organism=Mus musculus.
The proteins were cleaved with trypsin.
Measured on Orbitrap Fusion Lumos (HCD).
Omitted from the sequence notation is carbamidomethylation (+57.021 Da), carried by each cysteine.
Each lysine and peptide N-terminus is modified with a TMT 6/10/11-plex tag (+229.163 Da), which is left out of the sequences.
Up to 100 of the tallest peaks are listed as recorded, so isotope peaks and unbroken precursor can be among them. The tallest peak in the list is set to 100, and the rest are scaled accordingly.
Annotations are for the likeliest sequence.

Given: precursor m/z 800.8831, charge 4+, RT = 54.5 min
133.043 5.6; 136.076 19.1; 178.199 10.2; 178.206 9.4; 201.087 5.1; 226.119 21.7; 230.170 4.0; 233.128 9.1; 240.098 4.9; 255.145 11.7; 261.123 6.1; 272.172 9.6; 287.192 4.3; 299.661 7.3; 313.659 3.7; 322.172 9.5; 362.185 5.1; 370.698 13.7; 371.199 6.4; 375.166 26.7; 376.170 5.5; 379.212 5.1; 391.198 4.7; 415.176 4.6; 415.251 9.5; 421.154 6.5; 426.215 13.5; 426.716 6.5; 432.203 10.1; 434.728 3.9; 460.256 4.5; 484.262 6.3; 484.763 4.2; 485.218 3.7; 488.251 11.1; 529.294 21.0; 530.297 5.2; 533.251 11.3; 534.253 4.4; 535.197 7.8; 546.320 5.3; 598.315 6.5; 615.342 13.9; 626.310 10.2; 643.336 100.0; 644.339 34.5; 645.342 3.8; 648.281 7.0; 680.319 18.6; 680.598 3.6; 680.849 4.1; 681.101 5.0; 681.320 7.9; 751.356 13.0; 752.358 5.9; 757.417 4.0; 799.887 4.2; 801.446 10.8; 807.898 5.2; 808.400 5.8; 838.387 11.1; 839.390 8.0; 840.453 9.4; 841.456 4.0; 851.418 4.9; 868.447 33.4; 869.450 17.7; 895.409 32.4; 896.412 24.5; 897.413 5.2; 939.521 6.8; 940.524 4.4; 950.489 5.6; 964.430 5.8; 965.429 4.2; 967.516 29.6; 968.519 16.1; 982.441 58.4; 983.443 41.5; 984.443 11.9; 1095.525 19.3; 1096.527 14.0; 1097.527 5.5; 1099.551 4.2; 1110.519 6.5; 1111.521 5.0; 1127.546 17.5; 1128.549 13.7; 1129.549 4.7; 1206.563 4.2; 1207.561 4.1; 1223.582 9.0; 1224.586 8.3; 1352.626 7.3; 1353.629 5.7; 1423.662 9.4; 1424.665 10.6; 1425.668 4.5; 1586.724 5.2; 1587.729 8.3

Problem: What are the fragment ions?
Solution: 272.172 y2 | 432.203 y3 | 533.251 y4 | 680.319 y5 | 751.356 y6 | 838.387 y7 | 895.409 y8 | 982.441 y9 | 1095.525 y10 | 1223.582 y11 | 1352.626 y12 | 1423.662 y13 | 1586.724 y14 | 287.192 b1 | 415.251 b2 | 529.294 b3 | 643.336 b4 | 868.447 b6 | 967.516 b7 | 1127.546 b8 | 255.145 y2-NH3 | 415.176 y3-NH3 | 964.430 y9-H2O | 1206.563 y11-NH3 | 626.310 b4-NH3 | 851.418 b6-NH3 | 950.489 b7-NH3 | 1110.519 b8-NH3 | 615.342 a4 | 840.453 a6 | 939.521 a7 | 1099.551 a8 | 201.087 AE internal | 226.119 PQ internal | 233.128 PY-CO internal | 261.123 PY internal | 375.166 PYN internal | 391.198 YNL internal | 421.154 CPY internal | 485.218 PQVC internal | 488.251 PYNL internal | 535.197 CPYN internal | 133.043 C(cam) immonium | 136.076 Y immonium | 230.170 cleaved tag | 376.170 PYN internal iso1 | 530.297 b3 iso1 | 534.253 y4 iso1 | 644.339 b4 iso1 | 645.342 b4 iso2 | 752.358 y6 iso1 | 839.390 y7 iso1 | 841.456 a6 iso1 | 869.450 b6 iso1 | 896.412 y8 iso1 | 897.413 y8 iso2 | 940.524 a7 iso1 | 965.429 y9-H2O iso1 | 968.519 b7 iso1 | 983.443 y9 iso1 | 984.443 y9 iso2 | 1096.527 y10 iso1 | 1097.527 y10 iso2 | 1111.521 b8-NH3 iso1 | 1128.549 b8 iso1 | 1129.549 b8 iso2 | 1207.561 y11-NH3 iso1 | 1224.586 y11 iso1 | 1353.629 y12 iso1 | 1424.665 y13 iso1 | 1425.668 y13 iso2 | 1587.729 y14 iso1

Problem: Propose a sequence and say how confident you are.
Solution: GQNNPQVCPYNLYAEQLSGSAFTCPR
Assignment confidence: confident, 99%

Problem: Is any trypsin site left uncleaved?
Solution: No.

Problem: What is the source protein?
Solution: Homogentisate 1,2-dioxygenase (Hgd, O09173), residues 28 to 53.

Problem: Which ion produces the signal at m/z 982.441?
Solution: Ion: y9. m/z: 982.441. Corresponds to the last 9 residues (SGSAFTCPR), charge 1+.